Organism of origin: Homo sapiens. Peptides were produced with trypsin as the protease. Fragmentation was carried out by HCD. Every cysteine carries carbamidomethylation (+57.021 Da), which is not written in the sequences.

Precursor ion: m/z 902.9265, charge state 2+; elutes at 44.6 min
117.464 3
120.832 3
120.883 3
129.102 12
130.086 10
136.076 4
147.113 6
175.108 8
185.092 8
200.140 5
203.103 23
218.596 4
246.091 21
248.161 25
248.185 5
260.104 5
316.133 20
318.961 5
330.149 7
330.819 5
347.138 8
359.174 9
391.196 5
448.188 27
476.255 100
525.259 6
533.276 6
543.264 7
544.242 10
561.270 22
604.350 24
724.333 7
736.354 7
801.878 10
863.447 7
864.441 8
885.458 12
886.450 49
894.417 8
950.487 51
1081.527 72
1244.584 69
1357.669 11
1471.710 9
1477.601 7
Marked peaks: y1 (147.11); y2 (248.16); y4 (476.26); y5 (604.35); y7 (863.45); y8 (950.49); y9 (1081.53); y10 (1244.58); y11 (1357.67); y12 (1471.71); y12++ (736.35); y13++ (801.88); b2 (203.10); b4 (448.19); b5 (561.27); b6 (724.33); y1-H2O (129.10); y1-NH3 (130.09); b2-H2O (185.09); b3-H2O (316.13); b5-H2O (543.26); b5-NH3 (544.24); a2 (175.11); a5 (533.28); prec-NH3++ (894.42); internal-MN (246.09); internal-PMT (330.15); internal-TMN (347.14); internal-MNL (359.17); internal-NLY (391.20); imm. Y (136.08)
ID: TTMNLYMSMQKPMTK
Certainty: 99%
Chemical formula: C76H129N19O23S4; Precursor error: -0.4 ppm; Bond coverage: 11 of 14; Taxon: Homo sapiens; Observed mass: 1803.838 Da